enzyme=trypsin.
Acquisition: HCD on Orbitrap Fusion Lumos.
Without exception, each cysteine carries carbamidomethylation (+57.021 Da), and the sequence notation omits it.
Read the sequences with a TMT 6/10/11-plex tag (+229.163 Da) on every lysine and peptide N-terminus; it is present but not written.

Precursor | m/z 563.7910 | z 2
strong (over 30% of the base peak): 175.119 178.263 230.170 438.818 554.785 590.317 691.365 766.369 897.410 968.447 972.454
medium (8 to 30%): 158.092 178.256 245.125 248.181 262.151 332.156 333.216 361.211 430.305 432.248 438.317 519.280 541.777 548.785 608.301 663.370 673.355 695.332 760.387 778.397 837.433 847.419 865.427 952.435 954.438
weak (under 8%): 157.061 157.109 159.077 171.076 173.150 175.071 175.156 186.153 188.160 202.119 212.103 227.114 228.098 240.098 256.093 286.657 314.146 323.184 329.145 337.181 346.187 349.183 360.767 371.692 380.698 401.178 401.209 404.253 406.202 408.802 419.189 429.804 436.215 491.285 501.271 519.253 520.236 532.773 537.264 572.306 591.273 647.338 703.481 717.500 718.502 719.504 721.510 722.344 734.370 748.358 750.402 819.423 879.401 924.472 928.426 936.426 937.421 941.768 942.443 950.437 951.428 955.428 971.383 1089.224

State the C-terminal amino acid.
That is arginine (R).

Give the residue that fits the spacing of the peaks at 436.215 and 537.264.
The gap amounts to 101.049; the matching residue is threonine (T) at residue mass 101.048.

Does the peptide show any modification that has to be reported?
Negative.

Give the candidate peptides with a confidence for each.
* MASATSSSR: 99%

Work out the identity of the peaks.
157.06 SS-H2O internal, 157.11 y1-H2O, 158.09 y1-NH3, 159.08 AS internal, 175.07 SS internal, 175.12 y1, 230.17 tag ion, 245.13 y2-NH3, 262.15 y2, 332.16 y3-NH3, 333.22 a1, 349.18 y3, 361.21 b1, 404.25 a2, 419.19 y4-NH3, 432.25 b2, 436.22 y4, 491.29 a3, 501.27 b3-H2O, 519.25 y5-H2O, 519.28 b3, 520.24 y5-NH3, 537.26 y5, 554.79 p-H2O++, 572.31 b4-H2O, 590.32 b4, 591.27 y6-NH3, 608.30 y6, 663.37 a5, 673.36 b5-H2O, 691.37 b5, 695.33 y7, 748.36 y8-H2O, 750.40 a6, 760.39 b6-H2O, 766.37 y8, 778.40 b6, 837.43 a7, 847.42 b7-H2O, 865.43 b7

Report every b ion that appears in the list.
b1, b2, b3, b4, b5, b6 and b7.

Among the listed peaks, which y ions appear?
y1, y2, y3, y4, y5, y6, y7 and y8.